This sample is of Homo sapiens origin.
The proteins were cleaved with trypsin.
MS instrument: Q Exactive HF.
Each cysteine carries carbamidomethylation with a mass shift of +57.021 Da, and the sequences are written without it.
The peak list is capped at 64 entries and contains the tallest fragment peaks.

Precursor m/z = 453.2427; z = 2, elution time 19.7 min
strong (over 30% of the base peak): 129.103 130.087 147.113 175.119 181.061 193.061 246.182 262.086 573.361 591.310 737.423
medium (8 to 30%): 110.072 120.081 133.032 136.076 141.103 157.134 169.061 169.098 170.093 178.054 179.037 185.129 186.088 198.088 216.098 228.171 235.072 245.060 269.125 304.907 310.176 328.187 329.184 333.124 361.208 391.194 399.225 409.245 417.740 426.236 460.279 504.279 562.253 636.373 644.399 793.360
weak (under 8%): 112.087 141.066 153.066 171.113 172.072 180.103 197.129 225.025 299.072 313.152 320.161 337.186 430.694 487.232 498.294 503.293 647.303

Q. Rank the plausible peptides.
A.
* NM(ox)AIVDVK | near certain

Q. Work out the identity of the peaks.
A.
y1 +K: 147.11
y2 +V: 246.18
y3 +D: 361.21
y4 +V: 460.28
y5 +I: 573.36
y6 +A: 644.40
b2 +NM(ox): 262.09
b3 +A: 333.12
y1-H2O: 129.10
y1-NH3: 130.09
y2-H2O: 228.17
b2-CH4SO: 198.09
b2-NH3: 245.06
b3-CH4SO: 269.13
IVD internal: 328.19
AIVD internal: 399.23